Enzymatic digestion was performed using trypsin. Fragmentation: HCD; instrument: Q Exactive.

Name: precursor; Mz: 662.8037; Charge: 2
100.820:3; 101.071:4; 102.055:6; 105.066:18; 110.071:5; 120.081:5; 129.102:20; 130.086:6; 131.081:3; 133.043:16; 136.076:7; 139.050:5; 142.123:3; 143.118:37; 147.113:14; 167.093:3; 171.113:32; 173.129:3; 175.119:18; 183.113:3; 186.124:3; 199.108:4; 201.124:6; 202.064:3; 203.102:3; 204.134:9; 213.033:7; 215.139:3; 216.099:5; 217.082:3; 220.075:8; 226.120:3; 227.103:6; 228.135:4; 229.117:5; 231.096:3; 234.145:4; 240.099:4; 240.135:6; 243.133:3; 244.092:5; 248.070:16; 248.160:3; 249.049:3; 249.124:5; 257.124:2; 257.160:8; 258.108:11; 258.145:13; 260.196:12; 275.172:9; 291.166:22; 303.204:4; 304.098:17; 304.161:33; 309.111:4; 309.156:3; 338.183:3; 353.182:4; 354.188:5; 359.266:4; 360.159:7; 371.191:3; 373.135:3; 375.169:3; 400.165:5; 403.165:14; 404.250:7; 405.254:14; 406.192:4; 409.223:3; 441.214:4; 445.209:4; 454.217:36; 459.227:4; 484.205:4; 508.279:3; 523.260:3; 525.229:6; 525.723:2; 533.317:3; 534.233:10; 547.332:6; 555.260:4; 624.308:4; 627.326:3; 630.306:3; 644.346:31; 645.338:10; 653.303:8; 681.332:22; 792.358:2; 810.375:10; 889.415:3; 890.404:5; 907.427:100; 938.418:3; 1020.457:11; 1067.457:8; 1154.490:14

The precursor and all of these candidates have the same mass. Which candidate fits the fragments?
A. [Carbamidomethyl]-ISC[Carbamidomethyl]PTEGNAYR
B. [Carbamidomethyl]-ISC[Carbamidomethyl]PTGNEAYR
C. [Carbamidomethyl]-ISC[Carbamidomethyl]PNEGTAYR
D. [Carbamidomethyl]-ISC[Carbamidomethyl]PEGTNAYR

Answer: D ([Carbamidomethyl]-ISC[Carbamidomethyl]PEGTNAYR).

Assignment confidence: 85%
Assigned peaks: E immonium 102.055 | C(cam) immonium 133.043 | Y immonium 136.076 | a1 143.118 | b1 171.113 | y1 175.119 | internal PE-28 199.108 | internal TN 216.099 | internal SC[Carbamidomethyl]-28 220.075 | internal PE 227.103 | b2-18 240.135 | internal SC[Carbamidomethyl] 248.070 | b2 258.145 | y2 338.183 | b3-18 400.165 | y3 409.223 | y8-18^2+ 445.209 | y8^2+ 454.217 | y4 523.260 | y9-18^2+ 525.229 | y9-17^2+ 525.723 | y9^2+ 534.233 | y5 624.308 | y6 681.332 | y7-18 792.358 | y7 810.375 | y8-18 889.415 | y8-17 890.404 | y8 907.427 | y9 1067.457 | y10 1154.490